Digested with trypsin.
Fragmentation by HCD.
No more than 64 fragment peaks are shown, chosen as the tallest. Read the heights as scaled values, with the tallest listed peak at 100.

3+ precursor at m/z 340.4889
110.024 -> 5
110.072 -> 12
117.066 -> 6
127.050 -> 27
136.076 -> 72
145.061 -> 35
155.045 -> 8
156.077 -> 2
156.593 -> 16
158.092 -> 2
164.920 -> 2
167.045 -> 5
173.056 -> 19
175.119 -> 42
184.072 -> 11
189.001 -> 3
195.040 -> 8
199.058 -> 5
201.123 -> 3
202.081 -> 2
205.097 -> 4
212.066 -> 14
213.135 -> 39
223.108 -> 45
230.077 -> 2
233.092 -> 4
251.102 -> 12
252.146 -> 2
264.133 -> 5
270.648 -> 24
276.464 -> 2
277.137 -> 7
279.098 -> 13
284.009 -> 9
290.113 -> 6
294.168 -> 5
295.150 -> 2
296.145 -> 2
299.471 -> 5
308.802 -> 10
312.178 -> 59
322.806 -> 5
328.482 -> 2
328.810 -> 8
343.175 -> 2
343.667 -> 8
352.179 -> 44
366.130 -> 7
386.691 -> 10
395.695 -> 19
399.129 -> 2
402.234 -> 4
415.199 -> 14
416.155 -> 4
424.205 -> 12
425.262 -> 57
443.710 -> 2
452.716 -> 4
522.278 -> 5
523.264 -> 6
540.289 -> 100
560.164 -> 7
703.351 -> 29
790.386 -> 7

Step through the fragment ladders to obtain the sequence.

The neutral mass of the precursor (m/z 340.4889, 3+) is 1018.445 Da.

In the y series, reading runs from the C-terminus and begins at water plus a proton (19.018):
y1 175.119: +156.101 = R
y2 312.178: +137.059 = H
y3 425.262: +113.084 = L/I
y4 540.289: +115.027 = D
y5 703.351: +163.062 = Y
y6 790.386: +87.035 = S
What is left from the last y ion to MH+: 229.07 = a gap consistent with D + N

From the N-terminus, the b series, with one proton (1.007) as its origin:
b2 173.056: +172.049 = a gap consistent with D + G
b3 230.077: +57.021 = G

That gives {172.049}GSYDLHR; these steps do not settle the rest. L = Leu or Ile.

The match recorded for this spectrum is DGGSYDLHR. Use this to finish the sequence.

172.049: DG, 172.048 by calculation
The whole peptide comes to 1018.447 Da, against 1018.445 measured.

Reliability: 99%
Annotation: 110.072 (imm(H)); 136.076 (imm(Y)); 145.061 (a2); 155.045 (b2-18); 156.593 (y2^2); 158.092 (y1-17); 173.056 (b2); 175.119 (y1); 202.081 (a3); 212.066 (b3-18); 213.135 (y3^2); 223.108 (internal SY-28); 230.077 (b3); 233.092 (internal SY-18); 251.102 (internal SY); 264.133 (y6^3); 270.648 (y4^2); 279.098 (internal YD); 294.168 (y2-18); 295.150 (y2-17); 312.178 (y2); 343.175 (y5-18^2); 343.667 (y5-17^2); 352.179 (y5^2); 366.130 (internal SYD); 386.691 (y6-18^2); 395.695 (y6^2); 415.199 (y7-18^2); 424.205 (y7^2); 425.262 (y3); 443.710 (y8-18^2); 452.716 (y8^2); 522.278 (y4-18); 523.264 (y4-17); 540.289 (y4); 703.351 (y5); 790.386 (y6)